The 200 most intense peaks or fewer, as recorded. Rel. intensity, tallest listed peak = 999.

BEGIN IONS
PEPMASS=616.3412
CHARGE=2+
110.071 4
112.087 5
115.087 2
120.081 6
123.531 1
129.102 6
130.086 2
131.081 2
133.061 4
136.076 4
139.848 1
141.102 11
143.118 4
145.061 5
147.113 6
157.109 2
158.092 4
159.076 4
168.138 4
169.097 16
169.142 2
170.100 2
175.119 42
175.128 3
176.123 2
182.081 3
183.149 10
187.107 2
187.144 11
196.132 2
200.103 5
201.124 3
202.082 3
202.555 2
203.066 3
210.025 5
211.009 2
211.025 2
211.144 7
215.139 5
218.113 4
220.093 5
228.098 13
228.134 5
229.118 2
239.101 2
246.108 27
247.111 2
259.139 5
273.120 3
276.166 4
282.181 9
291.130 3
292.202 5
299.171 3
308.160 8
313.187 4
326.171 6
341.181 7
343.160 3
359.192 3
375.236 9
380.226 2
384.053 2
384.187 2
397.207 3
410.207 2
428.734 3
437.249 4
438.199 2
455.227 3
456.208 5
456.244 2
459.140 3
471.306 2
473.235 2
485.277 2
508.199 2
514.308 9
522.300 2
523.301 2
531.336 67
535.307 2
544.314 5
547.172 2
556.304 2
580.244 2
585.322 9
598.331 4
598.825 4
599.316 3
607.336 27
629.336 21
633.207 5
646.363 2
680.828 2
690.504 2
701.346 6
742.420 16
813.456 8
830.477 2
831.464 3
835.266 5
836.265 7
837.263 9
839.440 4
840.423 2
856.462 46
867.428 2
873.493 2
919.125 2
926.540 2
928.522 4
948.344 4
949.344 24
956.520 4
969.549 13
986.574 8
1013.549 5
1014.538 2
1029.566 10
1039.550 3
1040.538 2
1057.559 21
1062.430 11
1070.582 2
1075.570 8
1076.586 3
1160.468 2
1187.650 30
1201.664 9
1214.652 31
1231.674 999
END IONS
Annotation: 175.119 y(1) +R, 276.166 y(2) +T, 375.236 y(3) +V, 531.336 y(4) +R, 646.363 y(5) +D, 380.226 y(6)(2+) +L, 873.493 y(7) +N, 437.249 y(7)(2+), 986.574 y(8) +L, 544.314 y(9)(2+) +T, 145.061 b(2) +SG, 246.108 b(3) +T, 359.192 b(4) +L, 473.235 b(5) +N, 701.346 b(7) +LD, 956.520 b(9) +RV, 1057.559 b(10) +T, 157.109 y(1)-H2O, 158.092 y(1)-NH3, 259.139 y(2)-NH3, 514.308 y(4)-NH3, 629.336 y(5)-NH3, 742.420 y(6)-NH3, 856.462 y(7)-NH3, 428.734 y(7)-NH3(2+), 969.549 y(8)-NH3, 485.277 y(8)-NH3(2+), 1070.582 y(9)-NH3, 535.307 y(9)-H2O(2+), 228.098 b(3)-H2O, 341.181 b(4)-H2O, 455.227 b(5)-H2O, 456.208 b(5)-NH3, 839.440 b(8)-H2O, 840.423 b(8)-NH3, 1039.550 b(10)-H2O, 1040.538 b(10)-NH3, 218.113 a(3), 928.522 a(9), 1029.566 a(10), 607.336 prec-H2O(2+), 1231.674 prec, 343.160 internal-NLD, 456.244 internal-LNLD, 112.087 imm R-NH3, 176.123 y(1)+i, 247.111 b(3)+i
Proposed peptide: SGTLNLDRVTR, 90%
Monoisotopic mass: 1230.6680 Da
Precursor error: -0.2 ppm
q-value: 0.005
Species: Homo sapiens
Termini: one end was not made by the enzyme
Order taken from the database: S1-G2

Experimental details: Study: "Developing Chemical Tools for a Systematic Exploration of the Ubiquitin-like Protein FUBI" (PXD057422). Sample species: Homo sapiens. Sample conditions: strain: HEK293T; material: cell lysate pulldown; extract: neutravidin affinity pulldown. The proteins were cleaved with trypsin. The experiment used Orbitrap Exploris 480 as its mass spectrometer. Processing: isotope clusters collapsed and converted to charge 1; other peaks left as measured.